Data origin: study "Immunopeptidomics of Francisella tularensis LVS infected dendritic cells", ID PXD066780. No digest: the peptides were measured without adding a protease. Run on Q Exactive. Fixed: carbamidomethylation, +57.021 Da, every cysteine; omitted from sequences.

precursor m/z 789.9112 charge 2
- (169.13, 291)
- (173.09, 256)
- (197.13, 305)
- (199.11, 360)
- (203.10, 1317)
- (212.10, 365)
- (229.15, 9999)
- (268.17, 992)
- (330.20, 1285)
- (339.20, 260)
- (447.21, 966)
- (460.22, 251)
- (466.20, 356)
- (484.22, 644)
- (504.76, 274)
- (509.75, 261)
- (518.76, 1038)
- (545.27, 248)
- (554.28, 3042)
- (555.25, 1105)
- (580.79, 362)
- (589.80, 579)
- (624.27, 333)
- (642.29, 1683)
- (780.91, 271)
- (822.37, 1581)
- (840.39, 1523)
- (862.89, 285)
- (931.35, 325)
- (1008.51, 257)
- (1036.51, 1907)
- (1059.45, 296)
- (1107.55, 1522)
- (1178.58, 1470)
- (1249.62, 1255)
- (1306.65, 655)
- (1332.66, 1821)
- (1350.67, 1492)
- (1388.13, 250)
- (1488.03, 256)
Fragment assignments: 229.15 y2 +PL, 330.20 y3 +T, 173.09 b2 +AT, 484.22 b5 +SSH, 555.25 b6 +A, 642.29 b7 +S, 840.39 b9 +PT, 1036.51 b11 +PV, 518.76 b11^2, 1107.55 b12 +A, 554.28 b12^2, 1178.58 b13 +A, 589.80 b13^2, 1249.62 b14 +A, 1350.67 b15 +T, 466.20 b5-H2O, 624.27 b7-H2O, 822.37 b9-H2O, 460.22 b10-H2O^2, 509.75 b11-H2O^2, 545.27 b12-H2O^2, 580.79 b13-H2O^2, 1332.66 b15-H2O, 1008.51 a11, 780.91 p-H2O^2, 169.13 internal PV-CO, 197.13 internal PV, 199.11 internal PT, 268.17 internal PVA, 339.20 internal PVAA
Top candidate: ATSSHASPTPVAAATPL (confidence 0.99)
Modifications: none | Precursor mass error: +1.8 ppm | Intensity explained: 88% | Protein match: PDZ and LIM domain protein 5 (Pdlim5, Q8CI51) | Protein positions: 156-172 | Taxon: Mus musculus